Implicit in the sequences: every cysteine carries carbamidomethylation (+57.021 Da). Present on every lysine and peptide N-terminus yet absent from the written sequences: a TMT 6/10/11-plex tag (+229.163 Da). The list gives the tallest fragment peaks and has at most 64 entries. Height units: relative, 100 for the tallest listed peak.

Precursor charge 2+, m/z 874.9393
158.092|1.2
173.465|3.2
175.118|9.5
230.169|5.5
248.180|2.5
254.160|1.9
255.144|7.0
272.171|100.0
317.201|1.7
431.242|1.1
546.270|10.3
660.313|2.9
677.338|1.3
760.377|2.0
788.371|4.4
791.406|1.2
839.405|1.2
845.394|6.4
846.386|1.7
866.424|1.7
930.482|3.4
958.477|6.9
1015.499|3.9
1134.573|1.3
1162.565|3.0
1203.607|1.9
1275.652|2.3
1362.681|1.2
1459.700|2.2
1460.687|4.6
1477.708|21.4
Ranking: {"SNDNQGIGFLSDPR": "firm, 99%"}
Mods: only the fixed ones | Chemical formula: C71[13C]4H118N21[15N]O26 | Calculated mass: 1747.8692 Da | Error: -3.0 ppm | Intensity explained: 95% | Protein match: Eliminates the production of nonsense-containing-like protein (CTHT_0062910, G0SE91) | Position in protein: 830-843 | Measured neutral mass: 1747.864 Da | Order not fixed by the main ion series: none
Peak annotations: y1-NH3 at 158.092 | y1 at 175.118 | whole tag at 230.169 | y2-H2O at 254.160 | y2-NH3 at 255.144 | y2 at 272.171 | b1 at 317.201 | b2 at 431.242 | b3 at 546.270 | b4 at 660.313 | a5 at 760.377 | b5 at 788.371 | y7 at 791.406 | b6 at 845.394 | precursor-NH3++ at 866.424 | a7 at 930.482 | b7 at 958.477 | b8 at 1015.499 | a9 at 1134.573 | b9 at 1162.565 | y11 at 1203.607 | b10 at 1275.652 | b11 at 1362.681 | b12-H2O at 1459.700 | b12-NH3 at 1460.687 | b12 at 1477.708

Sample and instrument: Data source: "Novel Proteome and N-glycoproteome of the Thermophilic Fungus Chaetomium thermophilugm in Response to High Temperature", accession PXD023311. Source organism: Thermochaetoides thermophila. Sample conditions: strain: CGMCC 3.17990; material: mycelium; medium: CCM medium; time: 3 days growth; temperature: 30, 50 and 55 °C mixed in one TMT set; fraction: 14. The proteins underwent trypsin digestion. Mass spectrometer Q Exactive Plus, fragmentation HCD.